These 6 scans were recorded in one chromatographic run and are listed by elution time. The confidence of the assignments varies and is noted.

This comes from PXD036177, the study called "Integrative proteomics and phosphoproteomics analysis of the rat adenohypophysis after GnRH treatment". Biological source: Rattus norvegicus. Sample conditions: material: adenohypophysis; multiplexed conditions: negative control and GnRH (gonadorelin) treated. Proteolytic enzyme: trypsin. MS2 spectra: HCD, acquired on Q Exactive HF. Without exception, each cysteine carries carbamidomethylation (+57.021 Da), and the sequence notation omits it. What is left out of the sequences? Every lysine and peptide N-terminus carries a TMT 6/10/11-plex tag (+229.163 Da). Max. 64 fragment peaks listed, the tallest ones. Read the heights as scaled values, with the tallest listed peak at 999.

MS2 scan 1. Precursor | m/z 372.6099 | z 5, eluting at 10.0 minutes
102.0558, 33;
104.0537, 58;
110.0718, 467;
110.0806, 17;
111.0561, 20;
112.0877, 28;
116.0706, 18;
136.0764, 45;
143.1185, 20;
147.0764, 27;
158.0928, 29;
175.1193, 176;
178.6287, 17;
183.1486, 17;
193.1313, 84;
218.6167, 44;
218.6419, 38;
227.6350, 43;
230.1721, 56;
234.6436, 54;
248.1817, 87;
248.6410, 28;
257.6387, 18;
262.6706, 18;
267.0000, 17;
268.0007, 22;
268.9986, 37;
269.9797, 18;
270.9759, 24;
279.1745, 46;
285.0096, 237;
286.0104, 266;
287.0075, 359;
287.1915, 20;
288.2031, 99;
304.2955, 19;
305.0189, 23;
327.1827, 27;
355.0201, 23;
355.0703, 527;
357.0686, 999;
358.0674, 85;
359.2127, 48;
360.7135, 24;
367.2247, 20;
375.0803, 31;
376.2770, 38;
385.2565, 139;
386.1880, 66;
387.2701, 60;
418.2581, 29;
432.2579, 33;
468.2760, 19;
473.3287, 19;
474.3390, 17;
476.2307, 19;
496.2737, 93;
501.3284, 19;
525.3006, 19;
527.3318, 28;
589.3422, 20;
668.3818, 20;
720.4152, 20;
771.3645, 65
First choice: unidentified

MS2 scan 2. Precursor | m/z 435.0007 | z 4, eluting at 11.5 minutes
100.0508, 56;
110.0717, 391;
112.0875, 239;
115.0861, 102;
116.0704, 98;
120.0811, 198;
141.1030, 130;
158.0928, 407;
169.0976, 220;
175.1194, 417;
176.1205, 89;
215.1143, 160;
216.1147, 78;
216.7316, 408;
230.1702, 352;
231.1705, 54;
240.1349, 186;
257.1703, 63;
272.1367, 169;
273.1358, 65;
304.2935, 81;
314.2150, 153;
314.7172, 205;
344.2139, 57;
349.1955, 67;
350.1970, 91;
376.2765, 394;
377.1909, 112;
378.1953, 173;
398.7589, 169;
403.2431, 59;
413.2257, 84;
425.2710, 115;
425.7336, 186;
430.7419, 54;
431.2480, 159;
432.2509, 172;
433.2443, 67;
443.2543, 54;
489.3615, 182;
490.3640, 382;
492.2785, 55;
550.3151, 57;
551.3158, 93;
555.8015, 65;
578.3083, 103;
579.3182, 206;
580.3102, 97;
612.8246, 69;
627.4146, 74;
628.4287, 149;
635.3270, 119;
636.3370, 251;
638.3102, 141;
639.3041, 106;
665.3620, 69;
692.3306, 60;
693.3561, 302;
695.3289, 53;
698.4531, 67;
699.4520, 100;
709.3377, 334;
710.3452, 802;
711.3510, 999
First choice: unknown

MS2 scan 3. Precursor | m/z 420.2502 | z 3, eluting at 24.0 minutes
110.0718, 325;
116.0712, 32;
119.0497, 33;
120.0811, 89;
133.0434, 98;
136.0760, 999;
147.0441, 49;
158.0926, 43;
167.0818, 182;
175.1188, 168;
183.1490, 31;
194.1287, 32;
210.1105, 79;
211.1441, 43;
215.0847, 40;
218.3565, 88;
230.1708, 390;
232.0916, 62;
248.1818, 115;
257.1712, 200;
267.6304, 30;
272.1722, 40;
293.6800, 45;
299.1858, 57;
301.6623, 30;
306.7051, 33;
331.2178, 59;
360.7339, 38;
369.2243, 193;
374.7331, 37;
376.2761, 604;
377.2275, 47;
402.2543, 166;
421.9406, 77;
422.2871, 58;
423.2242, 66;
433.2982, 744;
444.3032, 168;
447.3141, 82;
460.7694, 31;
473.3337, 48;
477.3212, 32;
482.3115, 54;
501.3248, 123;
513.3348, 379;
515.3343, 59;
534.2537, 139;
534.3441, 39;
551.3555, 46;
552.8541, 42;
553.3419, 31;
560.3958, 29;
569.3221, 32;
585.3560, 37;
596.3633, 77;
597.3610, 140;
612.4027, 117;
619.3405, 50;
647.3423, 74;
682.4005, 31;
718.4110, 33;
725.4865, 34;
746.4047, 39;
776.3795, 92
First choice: unknown

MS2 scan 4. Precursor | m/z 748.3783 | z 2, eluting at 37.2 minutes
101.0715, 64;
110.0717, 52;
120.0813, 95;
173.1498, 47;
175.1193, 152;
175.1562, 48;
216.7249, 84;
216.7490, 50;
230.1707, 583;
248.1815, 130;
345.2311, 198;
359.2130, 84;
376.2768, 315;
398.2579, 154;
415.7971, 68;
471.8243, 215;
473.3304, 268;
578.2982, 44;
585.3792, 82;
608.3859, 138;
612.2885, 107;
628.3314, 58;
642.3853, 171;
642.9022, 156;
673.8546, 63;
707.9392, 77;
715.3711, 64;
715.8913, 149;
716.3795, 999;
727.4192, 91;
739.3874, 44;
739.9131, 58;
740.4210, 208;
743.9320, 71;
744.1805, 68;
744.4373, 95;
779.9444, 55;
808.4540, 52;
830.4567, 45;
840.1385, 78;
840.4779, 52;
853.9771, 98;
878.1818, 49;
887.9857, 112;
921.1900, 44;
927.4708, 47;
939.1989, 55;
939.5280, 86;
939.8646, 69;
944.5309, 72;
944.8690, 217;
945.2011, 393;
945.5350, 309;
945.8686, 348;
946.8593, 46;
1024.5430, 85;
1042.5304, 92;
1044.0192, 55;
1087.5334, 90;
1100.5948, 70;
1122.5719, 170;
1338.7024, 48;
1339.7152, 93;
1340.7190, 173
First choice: not identified

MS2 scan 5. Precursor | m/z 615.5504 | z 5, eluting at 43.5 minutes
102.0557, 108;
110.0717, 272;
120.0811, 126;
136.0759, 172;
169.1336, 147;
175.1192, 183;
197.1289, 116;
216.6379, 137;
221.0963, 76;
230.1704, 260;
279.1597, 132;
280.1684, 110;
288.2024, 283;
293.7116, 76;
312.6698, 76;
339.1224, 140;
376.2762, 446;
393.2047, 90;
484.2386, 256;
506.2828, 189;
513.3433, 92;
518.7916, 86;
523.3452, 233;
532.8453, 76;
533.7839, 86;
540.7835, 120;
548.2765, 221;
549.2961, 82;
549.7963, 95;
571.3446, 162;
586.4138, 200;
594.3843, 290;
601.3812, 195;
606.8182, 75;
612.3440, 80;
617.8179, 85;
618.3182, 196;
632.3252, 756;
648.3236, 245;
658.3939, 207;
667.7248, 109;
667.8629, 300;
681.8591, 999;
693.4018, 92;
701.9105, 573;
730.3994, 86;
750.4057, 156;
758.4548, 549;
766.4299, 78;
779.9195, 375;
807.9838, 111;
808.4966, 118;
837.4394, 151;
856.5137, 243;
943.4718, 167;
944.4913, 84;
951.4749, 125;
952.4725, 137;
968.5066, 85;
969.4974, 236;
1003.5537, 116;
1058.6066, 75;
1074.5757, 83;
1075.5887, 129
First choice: not identified

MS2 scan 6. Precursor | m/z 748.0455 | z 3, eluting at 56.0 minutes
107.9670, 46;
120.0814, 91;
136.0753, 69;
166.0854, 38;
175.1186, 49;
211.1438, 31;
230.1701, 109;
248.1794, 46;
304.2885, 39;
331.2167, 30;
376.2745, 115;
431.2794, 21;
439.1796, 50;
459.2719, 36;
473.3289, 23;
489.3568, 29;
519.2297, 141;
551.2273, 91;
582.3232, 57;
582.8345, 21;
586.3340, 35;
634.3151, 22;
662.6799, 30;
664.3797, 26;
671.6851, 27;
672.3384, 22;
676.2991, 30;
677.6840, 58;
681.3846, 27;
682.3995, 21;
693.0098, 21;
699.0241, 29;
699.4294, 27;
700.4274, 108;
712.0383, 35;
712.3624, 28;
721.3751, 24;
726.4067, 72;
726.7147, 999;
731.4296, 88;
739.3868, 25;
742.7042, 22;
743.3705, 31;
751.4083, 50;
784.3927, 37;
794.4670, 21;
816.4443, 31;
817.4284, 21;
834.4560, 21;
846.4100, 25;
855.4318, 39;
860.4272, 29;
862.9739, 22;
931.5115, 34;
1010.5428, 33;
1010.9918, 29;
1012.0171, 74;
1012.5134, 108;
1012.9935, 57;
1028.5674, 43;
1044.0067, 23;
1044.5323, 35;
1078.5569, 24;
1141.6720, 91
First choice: no reliable match